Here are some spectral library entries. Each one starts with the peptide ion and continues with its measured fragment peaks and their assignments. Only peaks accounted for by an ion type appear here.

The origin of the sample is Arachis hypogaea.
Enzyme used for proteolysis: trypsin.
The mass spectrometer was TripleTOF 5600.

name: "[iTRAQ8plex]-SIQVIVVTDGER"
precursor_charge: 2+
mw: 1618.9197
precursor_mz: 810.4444
peaks:
  175.120: 4  # y1
  305.212: 1  # intact tag
  361.184: 20  # y3
  392.244: 7  # b1
  476.208: 1  # y4
  477.329: 1  # a2
  487.303: 1  # b2-H2O
  505.323: 4  # b2
  577.260: 2  # y5
  633.384: 6  # b3
  676.333: 2  # y6
  732.453: 6  # b4
  775.382: 3  # y7
  845.544: 2  # b5
  888.481: 5  # y8
  944.615: 2  # b6
  987.536: 3  # y9
  1043.683: 1  # b7
  1115.622: 4  # y10
  1228.687: 3  # y11
  1259.744: 2  # b9
  1316.733: 6  # b10
  1619.915: 100  # prec
Estimated confidence: 99%

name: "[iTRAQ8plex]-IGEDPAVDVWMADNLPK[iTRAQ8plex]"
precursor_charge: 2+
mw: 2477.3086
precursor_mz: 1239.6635
peaks:
  159.094: 8  # imm. W
  305.212: 8  # intact tag
  418.301: 37  # b1
  451.323: 18  # y1
  482.268: 7  # PAVDV internal
  548.370: 90  # y2
  576.354: 7  # a3
  604.377: 15  # b3
  668.346: 7  # PAVDVW internal
  719.378: 100  # b4
  775.517: 10  # y4
  816.442: 7  # b5
  887.473: 18  # b6
  890.550: 10  # y5
  958.556: 11  # a7
  961.575: 8  # y6
  986.519: 17  # b7
  1092.612: 7  # y7
  1101.545: 15  # b8
  1200.659: 43  # b9
  1377.760: 21  # y9
  1386.747: 10  # b10
  1492.786: 8  # y10
Estimated confidence: 99%

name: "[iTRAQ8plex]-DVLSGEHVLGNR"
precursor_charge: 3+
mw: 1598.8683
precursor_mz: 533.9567
peaks:
  110.072: 100  # imm. H
  158.095: 17  # y1-NH3
  175.118: 52  # y1
  346.188: 28  # y3
  392.239: 18  # a1
  420.245: 71  # b1
  423.201: 12  # GEHV internal
  442.253: 21  # y4-NH3
  459.263: 65  # y4
  491.308: 13  # a2
  519.317: 32  # b2
  558.339: 40  # y5
  632.394: 42  # b3
  695.398: 33  # y6
  776.419: 12  # b5
  905.484: 40  # b6
  968.493: 32  # y9
  1042.530: 15  # b7
Estimated confidence: 99%